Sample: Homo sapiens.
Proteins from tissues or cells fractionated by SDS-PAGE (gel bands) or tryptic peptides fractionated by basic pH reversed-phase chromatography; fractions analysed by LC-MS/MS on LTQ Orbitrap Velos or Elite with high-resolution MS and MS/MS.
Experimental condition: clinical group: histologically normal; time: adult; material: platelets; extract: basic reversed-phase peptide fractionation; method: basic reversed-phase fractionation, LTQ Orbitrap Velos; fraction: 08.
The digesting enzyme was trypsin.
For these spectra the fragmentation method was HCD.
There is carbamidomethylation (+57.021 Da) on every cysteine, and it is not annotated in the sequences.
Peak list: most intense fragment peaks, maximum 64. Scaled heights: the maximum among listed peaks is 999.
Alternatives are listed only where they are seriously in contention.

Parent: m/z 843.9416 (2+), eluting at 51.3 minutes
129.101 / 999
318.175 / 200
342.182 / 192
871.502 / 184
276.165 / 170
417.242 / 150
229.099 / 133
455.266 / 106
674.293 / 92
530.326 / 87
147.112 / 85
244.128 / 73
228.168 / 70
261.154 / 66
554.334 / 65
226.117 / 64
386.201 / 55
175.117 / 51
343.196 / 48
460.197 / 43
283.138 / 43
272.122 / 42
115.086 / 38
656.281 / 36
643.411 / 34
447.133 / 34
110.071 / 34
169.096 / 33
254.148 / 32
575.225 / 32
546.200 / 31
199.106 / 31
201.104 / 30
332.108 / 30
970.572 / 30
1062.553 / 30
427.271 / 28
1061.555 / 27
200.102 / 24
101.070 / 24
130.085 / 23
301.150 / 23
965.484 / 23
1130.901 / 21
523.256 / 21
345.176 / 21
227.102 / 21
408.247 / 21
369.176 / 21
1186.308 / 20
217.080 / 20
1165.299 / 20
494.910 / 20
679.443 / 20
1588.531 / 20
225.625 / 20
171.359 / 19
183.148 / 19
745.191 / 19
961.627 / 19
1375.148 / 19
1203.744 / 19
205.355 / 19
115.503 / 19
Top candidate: (carb)-VKDTDDVPMILVGNK (0.99)
Elemental formula: C72H123N19O25S
Monoisotopic mass: 1685.8658 Da
Precursor mass error: +1.7 ppm
Bond coverage: 9 of 14
Measured neutral mass: 1685.869 Da
Order taken from the database: V1-D3, T4-D6, P8-M9
Matched peaks: 115.086 -> a1, 129.101 -> y1-H2O, 130.085 -> y1-NH3, 147.112 -> y1, 244.128 -> y2-NH3, 254.148 -> b2-NH3, 261.154 -> y2, 301.150 -> y3-NH3, 318.175 -> y3, 332.108 -> int. DTD, 342.182 -> int. PMI, 345.176 -> int. KDT, 369.176 -> b3-NH3, 386.201 -> b3, 417.242 -> y4, 447.133 -> int. DTDD, 455.266 -> int. PMIL, 460.197 -> int. KDTD, 530.326 -> y5, 554.334 -> int. PMILV, 643.411 -> y6, 871.502 -> y8, 970.572 -> y9